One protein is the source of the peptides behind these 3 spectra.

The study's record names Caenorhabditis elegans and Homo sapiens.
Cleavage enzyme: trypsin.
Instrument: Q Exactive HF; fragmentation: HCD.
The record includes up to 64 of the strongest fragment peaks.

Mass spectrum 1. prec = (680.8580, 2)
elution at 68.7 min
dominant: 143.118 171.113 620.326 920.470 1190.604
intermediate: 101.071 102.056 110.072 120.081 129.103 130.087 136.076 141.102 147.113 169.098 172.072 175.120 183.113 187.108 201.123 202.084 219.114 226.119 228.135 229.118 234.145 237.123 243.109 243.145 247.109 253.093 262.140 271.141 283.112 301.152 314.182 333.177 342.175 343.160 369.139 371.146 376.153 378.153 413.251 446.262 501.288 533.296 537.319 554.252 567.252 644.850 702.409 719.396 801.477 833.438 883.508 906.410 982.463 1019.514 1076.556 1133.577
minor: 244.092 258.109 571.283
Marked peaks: 147.113 (y1); 262.140 (y2); 333.177 (y3); 446.262 (y4); 533.296 (y5); 620.326 (y6); 719.396 (y7); 833.438 (y8); 920.470 (y9); 1076.556 (y11); 1133.577 (y12); 1190.604 (y13); 171.113 (b2); 228.135 (b3); 342.175 (b5); 129.103 (y1-H2O); 130.087 (y1-NH3); 143.118 (a2); 314.182 (a5); 169.098 (int. VS-H2O); 172.072 (int. GGG); 183.113 (int. SL-H2O); 187.108 (int. VS); 201.123 (int. SL); 202.084 (int. SN); 271.141 (int. VGGG); 301.152 (int. VSN)
Candidate: AVGGGVSNVSSLADK (prob. 99%)

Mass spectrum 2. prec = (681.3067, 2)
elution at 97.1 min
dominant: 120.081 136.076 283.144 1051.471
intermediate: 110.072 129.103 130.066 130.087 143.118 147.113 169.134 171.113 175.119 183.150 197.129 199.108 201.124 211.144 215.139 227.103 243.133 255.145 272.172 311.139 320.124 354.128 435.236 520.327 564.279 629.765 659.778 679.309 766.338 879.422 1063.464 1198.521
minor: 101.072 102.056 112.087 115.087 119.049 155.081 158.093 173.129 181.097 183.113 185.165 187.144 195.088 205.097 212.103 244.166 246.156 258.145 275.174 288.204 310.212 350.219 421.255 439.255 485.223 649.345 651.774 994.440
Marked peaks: 175.119 (y1); 272.172 (y2); 435.236 (y3); 564.279 (y4); 679.309 (y5); 766.338 (y6); 879.422 (y7); 994.440 (y8); 1051.471 (y9); 311.139 (b2); 158.093 (y1-NH3); 255.145 (y2-NH3); 283.144 (a2); 173.129 (int. LS-CO); 183.113 (int. LS-H2O); 201.124 (int. LS); 205.097 (int. FG); 320.124 (int. FGD); 102.056 (imm(E)); 112.087 (imm(R-NH3)); 120.081 (imm(F)); 136.076 (imm(Y))
Candidate: YFGDLSN[+0.9840]EYPR (prob. 99%)

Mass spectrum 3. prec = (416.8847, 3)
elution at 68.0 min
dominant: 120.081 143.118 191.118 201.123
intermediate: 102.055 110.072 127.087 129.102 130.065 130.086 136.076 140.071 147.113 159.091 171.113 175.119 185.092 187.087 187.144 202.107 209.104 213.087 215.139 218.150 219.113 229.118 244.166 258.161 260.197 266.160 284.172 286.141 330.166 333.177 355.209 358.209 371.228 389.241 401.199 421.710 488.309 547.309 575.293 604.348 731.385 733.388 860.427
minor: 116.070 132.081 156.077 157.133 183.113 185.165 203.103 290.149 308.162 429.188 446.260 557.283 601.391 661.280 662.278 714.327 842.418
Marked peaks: 147.113 (y1); 284.172 (y2); 355.209 (y3); 860.427 (y8); 219.113 (b2); 290.149 (b3); 129.102 (y1-H2O); 130.086 (y1-NH3); 266.160 (y2-H2O); 842.418 (y8-H2O); 421.710 (y8-H2O^2); 191.118 (a2); 286.141 (int. VEG); 429.188 (int. GYAH); 102.055 (imm(E)); 110.072 (imm(H)); 120.081 (imm(F)); 136.076 (imm(Y))
Candidate: AFAVEGVGYAHK (prob. 99%)

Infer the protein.
Cytochrome b-c1 complex subunit 1, mitochondrial (ucr-1, P98080, Caenorhabditis elegans).

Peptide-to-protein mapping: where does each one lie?
AVGGGVSNVSSLADK (223-237), YFGDLSNEYPR (238-248), AFAVEGVGYAHK (276-287).

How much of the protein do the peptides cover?
They cover 38 of 471 residues (8%).